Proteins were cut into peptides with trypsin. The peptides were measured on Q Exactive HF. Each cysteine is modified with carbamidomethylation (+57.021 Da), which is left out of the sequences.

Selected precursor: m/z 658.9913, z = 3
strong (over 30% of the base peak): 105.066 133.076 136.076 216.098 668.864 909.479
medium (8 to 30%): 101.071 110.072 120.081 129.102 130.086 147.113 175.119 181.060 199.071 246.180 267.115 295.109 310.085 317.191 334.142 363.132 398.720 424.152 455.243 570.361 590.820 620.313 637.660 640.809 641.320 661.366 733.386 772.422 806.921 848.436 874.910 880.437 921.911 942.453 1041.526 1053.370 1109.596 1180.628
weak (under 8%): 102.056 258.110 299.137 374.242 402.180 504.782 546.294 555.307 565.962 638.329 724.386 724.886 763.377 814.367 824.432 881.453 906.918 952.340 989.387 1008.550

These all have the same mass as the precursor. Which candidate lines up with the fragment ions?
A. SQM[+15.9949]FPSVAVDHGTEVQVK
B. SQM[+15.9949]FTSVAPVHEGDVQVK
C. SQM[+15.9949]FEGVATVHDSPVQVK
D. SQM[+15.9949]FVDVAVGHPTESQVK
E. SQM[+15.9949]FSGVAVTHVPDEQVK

Answer: C (SQM[+15.9949]FEGVATVHDSPVQVK).

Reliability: almost certain, 99%
Marked peaks:
147.113,y1
246.180,y2
374.242,y3
570.361,y5
772.422,y7
909.479,y8
455.243,y8++
1008.550,y9
504.782,y9++
1109.596,y10
555.307,y10++
1180.628,y11
590.820,y11++
668.864,y13++
733.386,y14++
806.921,y15++
880.437,y16++
216.098,b2
363.132,b3
129.102,y1-H2O
130.086,y1-NH3
546.294,y10-H2O++
724.386,y14-H2O++
848.436,y16-CH4SO++
199.071,b2-NH3
299.137,b3-CH4SO
637.660,p-CH4SO+++
267.115,M[+15.9949]F-CO internal
295.109,M[+15.9949]F internal
334.142,FEG internal
424.152,M[+15.9949]FE internal
101.071,immonium Q
102.056,immonium E
110.072,immonium H
120.081,immonium F
724.886,y14-H2O++ isotope